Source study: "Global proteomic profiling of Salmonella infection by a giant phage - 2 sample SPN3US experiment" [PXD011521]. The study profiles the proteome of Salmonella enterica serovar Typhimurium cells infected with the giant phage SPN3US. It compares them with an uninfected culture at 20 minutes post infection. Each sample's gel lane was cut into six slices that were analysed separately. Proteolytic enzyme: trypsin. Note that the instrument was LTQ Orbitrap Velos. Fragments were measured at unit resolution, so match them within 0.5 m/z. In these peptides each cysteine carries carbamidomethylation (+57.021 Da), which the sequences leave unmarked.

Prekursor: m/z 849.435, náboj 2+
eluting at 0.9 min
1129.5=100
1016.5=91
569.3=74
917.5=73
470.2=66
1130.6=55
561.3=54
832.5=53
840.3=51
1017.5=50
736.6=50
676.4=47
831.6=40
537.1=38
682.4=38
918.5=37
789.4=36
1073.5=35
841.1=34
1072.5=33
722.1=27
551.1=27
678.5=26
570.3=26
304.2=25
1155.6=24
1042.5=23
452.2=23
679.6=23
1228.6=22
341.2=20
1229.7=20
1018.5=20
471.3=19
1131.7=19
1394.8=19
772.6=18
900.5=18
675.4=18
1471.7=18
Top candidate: [Delta:H(2)C(2)]-EGQEVIVQIDKEER
Posterior probability: 90%
Share of listed intensity explained: 67%
Order taken from the database: E1-Q3, K11-E12, E13-R14
Labelled peaks:
1129.5=100 "y9"
1016.5=91 "y8"
569.3=74 "b5"
917.5=73 "y7"
470.2=66 "b4"
1130.6=55 "y9 iso1"
561.3=54 "y4"
832.5=53 "unknown"
840.3=51 "prec-H2O^2"
1017.5=50 "y8 iso1"
736.6=50 "unknown"
676.4=47 "y5"
831.6=40 "unknown"
537.1=38 "unknown"
682.4=38 "b6"
918.5=37 "y7 iso1"
789.4=36 "y6"
1073.5=35 "unknown"
841.1=34 "unknown"
1072.5=33 "unknown"
722.1=27 "unknown"
551.1=27 "b5-H2O"
678.5=26 "unknown"
570.3=26 "b5 iso1"
304.2=25 "y2"
1155.6=24 "unknown"
1042.5=23 "unknown"
452.2=23 "b4-H2O"
679.6=23 "unknown"
1228.6=22 "y10"
341.2=20 "b3"
1229.7=20 "y10 iso1"
1018.5=20 "unknown"
471.3=19 "b4 iso1"
1131.7=19 "unknown"
1394.8=19 "b12"
772.6=18 "unknown"
900.5=18 "y7-NH3"
675.4=18 "unknown"
1471.7=18 "unknown"